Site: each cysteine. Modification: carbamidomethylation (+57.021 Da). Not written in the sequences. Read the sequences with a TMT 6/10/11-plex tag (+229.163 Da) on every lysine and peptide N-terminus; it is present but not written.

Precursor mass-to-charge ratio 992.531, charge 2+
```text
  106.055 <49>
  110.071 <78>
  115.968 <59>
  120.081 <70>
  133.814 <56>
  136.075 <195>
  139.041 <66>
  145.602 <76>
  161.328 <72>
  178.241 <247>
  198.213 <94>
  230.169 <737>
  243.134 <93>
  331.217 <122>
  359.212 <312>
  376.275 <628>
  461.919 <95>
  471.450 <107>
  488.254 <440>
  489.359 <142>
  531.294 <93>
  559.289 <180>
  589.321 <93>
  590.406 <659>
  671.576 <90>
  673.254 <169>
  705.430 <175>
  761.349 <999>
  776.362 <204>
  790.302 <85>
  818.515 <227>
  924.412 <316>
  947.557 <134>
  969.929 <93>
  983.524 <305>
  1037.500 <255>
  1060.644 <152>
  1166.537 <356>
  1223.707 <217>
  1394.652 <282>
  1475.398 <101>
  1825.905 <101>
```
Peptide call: EEASDYLELDTIK 0.99
Modified residues: only the fixed ones
Molecular formula: C82[13C]8H144N16[15N]2O31
Calculated mass: 1983.0454 Da
Intensity explained: 78%
Cleavages seen: 11 of 12
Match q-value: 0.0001
Order not fixed by the main ion series: S4-D5
Labelled peaks: 376.275 y1, 489.359 y2, 590.406 y3, 705.430 y4, 818.515 y5, 947.557 y6, 1060.644 y7, 1223.707 y8, 359.212 b1, 488.254 b2, 559.289 b3, 761.349 b5, 924.412 b6, 1037.500 b7, 1166.537 b8, 1394.652 b10, 331.217 a1, 531.294 a3, 983.524 parent-H2O++, 243.134 internal-LE, 136.075 imm(Y), 230.169 tag ion

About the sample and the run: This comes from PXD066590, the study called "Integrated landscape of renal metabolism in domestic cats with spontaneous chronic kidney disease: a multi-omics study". Derived from Felis catus. The sample: material: kidney cortex. The digestion used trypsin. MS used: Orbitrap Fusion Lumos.